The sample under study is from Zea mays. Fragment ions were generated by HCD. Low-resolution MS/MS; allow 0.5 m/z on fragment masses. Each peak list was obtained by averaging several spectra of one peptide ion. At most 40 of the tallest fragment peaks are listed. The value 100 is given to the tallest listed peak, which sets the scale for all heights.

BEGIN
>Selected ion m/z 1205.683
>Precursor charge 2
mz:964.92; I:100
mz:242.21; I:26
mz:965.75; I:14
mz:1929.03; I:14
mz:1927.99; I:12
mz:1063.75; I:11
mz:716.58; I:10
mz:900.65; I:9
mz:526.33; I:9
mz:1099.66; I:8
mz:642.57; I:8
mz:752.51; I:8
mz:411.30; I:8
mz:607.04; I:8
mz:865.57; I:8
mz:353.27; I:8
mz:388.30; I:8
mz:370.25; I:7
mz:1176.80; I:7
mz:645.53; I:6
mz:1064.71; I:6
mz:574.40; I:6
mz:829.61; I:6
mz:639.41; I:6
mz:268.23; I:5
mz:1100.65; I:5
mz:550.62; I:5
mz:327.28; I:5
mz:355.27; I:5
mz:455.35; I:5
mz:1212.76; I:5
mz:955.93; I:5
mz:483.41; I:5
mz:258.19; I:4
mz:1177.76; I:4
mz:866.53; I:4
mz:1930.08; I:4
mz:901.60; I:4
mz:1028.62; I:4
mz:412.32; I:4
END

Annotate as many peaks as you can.
242.21 b2, 258.19 y2-NH3, 327.28 a3, 355.27 b3, 370.25 y3-H2O, 388.30 y3, 412.32 b4, 455.35 a5, 483.41 b5, 574.40 y5, 645.53 y6, 716.58 y7, 829.61 y8, 865.57 a9, 900.65 y9, 901.60 y9 13C, 964.92 y18^2, 1028.62 y20^2, 1063.75 y10, 1064.71 y10 13C, 1176.80 y11, 1177.76 y11 13C, 1927.99 y18, 1929.03 y18 13C

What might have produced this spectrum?
LQLGAPPTDDLLLYAIAASVLQK, probability 0.99